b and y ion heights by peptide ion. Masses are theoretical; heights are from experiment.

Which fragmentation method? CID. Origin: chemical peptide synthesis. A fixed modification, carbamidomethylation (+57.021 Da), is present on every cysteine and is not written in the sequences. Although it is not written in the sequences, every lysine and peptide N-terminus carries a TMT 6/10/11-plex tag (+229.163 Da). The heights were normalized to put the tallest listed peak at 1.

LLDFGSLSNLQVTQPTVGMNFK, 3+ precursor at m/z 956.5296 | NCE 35
[343.254, 0.03] = b1
[376.276, 0.13] = y1
[456.338, 0.04] = b2
[513.286, 0.02] = y7++
[523.344, 0.07] = y2
[561.813, 0.28] = y8++
[571.365, 0.07] = b3
[625.842, 0.05] = y9++
[637.387, 0.12] = y3
[676.366, 0.07] = y10++
[718.434, 0.07] = b4
[725.900, 0.07] = y11++
[768.428, 0.11] = y4
[775.455, 0.02] = b5
[789.929, 0.05] = y12++
[825.449, 0.47] = y5
[846.471, 0.09] = y13++
[862.487, 0.09] = b6
[903.493, 0.11] = y14++
[924.517, 0.48] = y6
[947.009, 0.08] = y15++
[975.571, 0.14] = b7
[1003.551, 0.04] = y16++
[1025.565, 0.05] = y7
[1062.603, 0.07] = b8
[1075.578, 0.07] = y18++
[1122.618, 1.00] = y8
[1149.112, 0.03] = y19++
[1176.646, 0.09] = b9
[1206.625, 0.03] = y20++
[1250.677, 0.08] = y9
[1263.167, 0.03] = y21++
[1289.730, 0.16] = b10
[1351.724, 0.11] = y10
[1417.789, 0.07] = b11
[1450.793, 0.04] = y11
[1516.857, 0.08] = b12
[1578.851, 0.01] = y12
[1617.905, 0.04] = b13
[1745.964, 0.15] = b14

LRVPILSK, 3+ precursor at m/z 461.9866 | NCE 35
[188.642, 0.03] = y1++
[232.158, 0.01] = y2++
[250.181, 0.58] = b2++
[288.700, 0.03] = y3++
[299.716, 0.12] = b3++
[343.254, 0.12] = b1
[348.242, 0.10] = b4++
[376.276, 0.31] = y1
[393.768, 0.04] = y5++
[404.784, 0.31] = b5++
[443.302, 0.04] = y6++
[499.355, 0.06] = b2
[504.842, 0.13] = b7++
[521.353, 0.04] = y7++
[576.392, 1.00] = y3
[598.424, 0.05] = b3
[689.476, 0.08] = y4
[786.529, 0.22] = y5
[808.561, 0.09] = b5
[885.597, 0.04] = y6
[921.645, 0.04] = b6
[1008.677, 0.01] = b7

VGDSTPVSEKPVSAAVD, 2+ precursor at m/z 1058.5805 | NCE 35
[329.239, 0.02] = b1
[386.260, 0.02] = b2
[501.287, 0.38] = b3
[588.319, 0.06] = b4
[658.341, 0.04] = y7
[689.367, 0.13] = b5
[729.914, 0.15] = b10++
[778.440, 0.04] = b11++
[827.974, 0.33] = b12++
[871.490, 0.19] = b13++
[885.488, 0.09] = b7
[894.465, 0.01] = y16++
[907.009, 0.12] = b14++
[942.528, 0.72] = b15++
[972.520, 0.05] = b8
[992.062, 1.00] = b16++
[1015.599, 0.15] = y8
[1101.562, 0.12] = b9
[1144.641, 0.02] = y9
[1231.673, 0.08] = y10
[1427.794, 0.17] = y12
[1458.820, 0.11] = b10
[1528.842, 0.03] = y13
[1615.874, 0.20] = y14
[1654.942, 0.01] = b12
[1730.901, 0.01] = y15
[1787.922, 0.03] = y16

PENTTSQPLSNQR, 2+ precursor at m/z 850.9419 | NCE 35
[456.266, 0.28] = b2
[623.313, 0.21] = y11++
[671.356, 0.36] = b4
[714.389, 0.70] = y6
[772.404, 0.66] = b5
[929.480, 0.10] = y8
[987.494, 1.00] = b7
[1030.528, 0.81] = y9
[1084.547, 0.19] = b8
[1131.575, 0.29] = y10
[1197.631, 0.23] = b9
[1245.618, 0.41] = y11
[1284.663, 0.07] = b10
[1398.706, 0.31] = b11
[1526.765, 0.26] = b12

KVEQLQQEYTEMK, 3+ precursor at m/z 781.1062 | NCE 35
[294.218, 0.02] = b1++
[343.752, 0.02] = b2++
[376.276, 0.29] = y1
[408.273, 0.15] = b3++
[472.302, 0.19] = b4++
[507.316, 0.34] = y2
[515.260, 0.12] = y6++
[528.845, 0.18] = b5++
[579.289, 0.14] = y7++
[587.428, 0.05] = b1
[592.874, 0.36] = b6++
[636.359, 0.25] = y3
[643.318, 0.09] = y8++
[656.903, 0.51] = b7++
[686.497, 0.01] = b2
[699.860, 0.06] = y9++
[721.424, 1.00] = b8++
[737.406, 0.39] = y4
[763.890, 0.12] = y10++
[802.956, 0.22] = b9++
[815.539, 0.07] = b3
[828.411, 0.02] = y11++
[853.480, 0.17] = b10++
[877.945, 0.03] = y12++
[900.470, 0.32] = y5
[943.598, 0.04] = b4
[983.521, 0.11] = b12++
[1029.512, 0.19] = y6
[1056.682, 0.11] = b5
[1157.571, 0.11] = y7
[1184.740, 0.07] = b6
[1285.630, 0.02] = y8
[1441.842, 0.01] = b8

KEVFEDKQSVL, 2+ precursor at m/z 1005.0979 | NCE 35
[402.263, 0.02] = y5++
[587.428, 0.14] = b1
[603.842, 0.04] = b6++
[647.366, 0.02] = y9++
[716.471, 0.18] = b2
[782.471, 0.24] = b7++
[803.519, 0.97] = y5
[815.539, 0.11] = b3
[846.500, 0.46] = b8++
[890.016, 0.39] = b9++
[918.546, 0.20] = y6
[939.551, 0.87] = b10++
[962.608, 0.09] = b4
[1047.588, 0.06] = y7
[1091.650, 0.18] = b5
[1194.657, 0.12] = y8
[1206.677, 1.00] = b6
[1293.725, 0.13] = y9
[1422.768, 0.11] = y10